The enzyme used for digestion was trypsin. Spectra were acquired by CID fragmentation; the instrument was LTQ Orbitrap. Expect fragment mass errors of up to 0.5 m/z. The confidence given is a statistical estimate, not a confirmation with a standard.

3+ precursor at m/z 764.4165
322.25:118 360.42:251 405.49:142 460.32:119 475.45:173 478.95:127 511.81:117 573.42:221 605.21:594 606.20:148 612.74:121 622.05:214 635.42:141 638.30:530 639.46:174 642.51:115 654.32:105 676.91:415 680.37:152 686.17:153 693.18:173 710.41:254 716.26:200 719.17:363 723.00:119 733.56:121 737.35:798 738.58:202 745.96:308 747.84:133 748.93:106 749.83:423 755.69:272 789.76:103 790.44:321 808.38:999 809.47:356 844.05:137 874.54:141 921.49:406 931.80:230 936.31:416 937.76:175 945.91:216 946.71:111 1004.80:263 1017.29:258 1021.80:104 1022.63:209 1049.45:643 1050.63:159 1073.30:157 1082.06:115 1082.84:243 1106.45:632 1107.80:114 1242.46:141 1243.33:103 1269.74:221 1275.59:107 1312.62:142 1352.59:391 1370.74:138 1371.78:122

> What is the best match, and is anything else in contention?
RSTIFPSFIGYTIAVYDGRK [near certain]

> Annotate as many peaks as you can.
{"y4+": 475.45, "y5+": 638.30, "y6+": 737.35, "y7+": 808.38, "y8+": 921.49, "y9+": 1022.63, "y9++": 511.81, "y11+": 1242.46, "y11++": 622.05, "y15++": 844.05, "b5+": 605.21, "b8+": 936.31, "b9+": 1049.45, "b10+": 1106.45, "b11+": 1269.74, "b11++": 635.42, "b12+": 1370.74, "b12++": 686.17, "b19++": 1073.30, "b12-H2O++": 676.91, "b13-H2O++": 733.56, "b5+ isotope": 606.20, "y5+ isotope": 639.46, "y7+ isotope": 809.47, "b9+ isotope": 1050.63, "y11+ isotope": 1243.33, "b12+ isotope": 1371.78}

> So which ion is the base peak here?
Ion y7+ is the peak at m/z 808.38: the last 7 residues (AVYDGRK), charge 1+.

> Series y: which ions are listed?
y4, y5, y6, y7, y8, y9, y11 and y15.